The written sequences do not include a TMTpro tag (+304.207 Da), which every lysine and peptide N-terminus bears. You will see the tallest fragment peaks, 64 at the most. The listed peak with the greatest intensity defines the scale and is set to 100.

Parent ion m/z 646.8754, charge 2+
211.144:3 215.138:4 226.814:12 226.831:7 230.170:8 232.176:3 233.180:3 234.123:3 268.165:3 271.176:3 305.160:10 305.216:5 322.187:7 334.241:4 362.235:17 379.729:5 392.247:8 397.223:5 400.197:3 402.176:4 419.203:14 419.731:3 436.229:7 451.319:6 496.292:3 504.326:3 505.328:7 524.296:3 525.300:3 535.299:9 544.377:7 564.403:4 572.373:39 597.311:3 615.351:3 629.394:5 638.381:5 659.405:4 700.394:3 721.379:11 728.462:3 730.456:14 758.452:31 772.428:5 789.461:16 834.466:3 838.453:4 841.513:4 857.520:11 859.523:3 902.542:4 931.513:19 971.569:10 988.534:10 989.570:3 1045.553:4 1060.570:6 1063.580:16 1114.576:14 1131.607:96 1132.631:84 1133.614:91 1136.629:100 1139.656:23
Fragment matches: 322.19 -> y2 | 436.23 -> y3 | 535.30 -> y4 | 721.38 -> y5 | 834.47 -> y6 | 931.51 -> y7 | 362.24 -> b1 | 572.37 -> b3 | 758.45 -> b4 | 857.52 -> b5 | 971.57 -> b6 | 305.16 -> y2-NH3 | 419.20 -> y3-NH3 | 334.24 -> a1 | 544.38 -> a3 | 730.46 -> a4 | 397.22 -> internal-PLW | 400.20 -> internal-WVN | 496.29 -> internal-PLWV | 305.22 -> cleaved tag
Call: GPLWVNFR - 0.99
Precursor mass error: +0.1 ppm | Share of listed intensity explained: 28% | Cleavages seen: 6 of 7 | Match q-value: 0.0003 | Taxon: Bdellovibrio bacteriovorus

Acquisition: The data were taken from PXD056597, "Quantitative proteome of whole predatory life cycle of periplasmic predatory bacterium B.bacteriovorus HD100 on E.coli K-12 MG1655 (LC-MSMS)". Origin (species): Bdellovibrio bacteriovorus HD100. Experimental condition: strain: HD100 and K-12 MG1655; material: cell pellet; genotype: wild type; medium: Ca/HEPES buffer. The proteins underwent trypsin digestion. Spectrometer: Orbitrap Fusion Lumos.